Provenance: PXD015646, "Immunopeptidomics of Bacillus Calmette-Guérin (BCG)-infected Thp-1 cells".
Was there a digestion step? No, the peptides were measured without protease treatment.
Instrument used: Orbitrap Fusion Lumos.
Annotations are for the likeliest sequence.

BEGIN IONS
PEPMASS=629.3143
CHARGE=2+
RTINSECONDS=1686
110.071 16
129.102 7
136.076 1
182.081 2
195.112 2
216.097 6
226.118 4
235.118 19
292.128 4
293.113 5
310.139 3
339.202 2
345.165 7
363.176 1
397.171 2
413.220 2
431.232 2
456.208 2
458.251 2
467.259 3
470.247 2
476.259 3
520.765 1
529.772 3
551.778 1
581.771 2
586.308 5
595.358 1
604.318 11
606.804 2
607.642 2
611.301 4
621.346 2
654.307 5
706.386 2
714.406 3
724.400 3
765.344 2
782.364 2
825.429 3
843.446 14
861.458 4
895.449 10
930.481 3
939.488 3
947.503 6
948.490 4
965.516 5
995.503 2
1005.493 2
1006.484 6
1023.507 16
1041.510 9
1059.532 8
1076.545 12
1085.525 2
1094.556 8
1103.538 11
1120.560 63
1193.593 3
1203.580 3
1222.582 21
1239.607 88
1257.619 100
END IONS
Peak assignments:
ion	m/z
y1	182.081
y2	310.139
y3	397.171
y5	654.307
y6	782.364
y7	895.449
y8	1023.507
y9	1120.560
b2	235.118
b3	363.176
b4	476.259
b5	604.318
b7	861.458
b7^2	431.232
b8	948.490
b9	1076.545
y2-H2O	292.128
y2-NH3	293.113
y6-NH3	765.344
y8-H2O	1005.493
y8-NH3	1006.484
y9-NH3	1103.538
y9-H2O^2	551.778
b3-H2O	345.165
b4-H2O	458.251
b5-H2O	586.308
b6-H2O	714.406
b7-H2O	843.446
b8-H2O	930.481
b9-H2O^2	529.772
precursor	1257.619
internal SQ	216.097
internal PQ	226.118
internal PQI	339.202
internal PQIQ	467.259
internal PQIQK	595.358
internal PQIQKE	724.400
imm(H)	110.071
imm(Y)	136.076
Ranked matches:
1. HPQIQKESQY [0.99]
Mods: none | Chemical formula: C55H84N16O18 | Monoisotopic mass: 1256.6149 Da | Backbone bonds with an ion: 8 of 9 | Source protein: Amyloid beta A4 precursor protein-binding family B member 1-interacting protein (APBB1IP, Q7Z5R6) | Protein positions: 386-395 | Neutral mass: 1256.614 Da | Order not shown by the fragments: K6-E7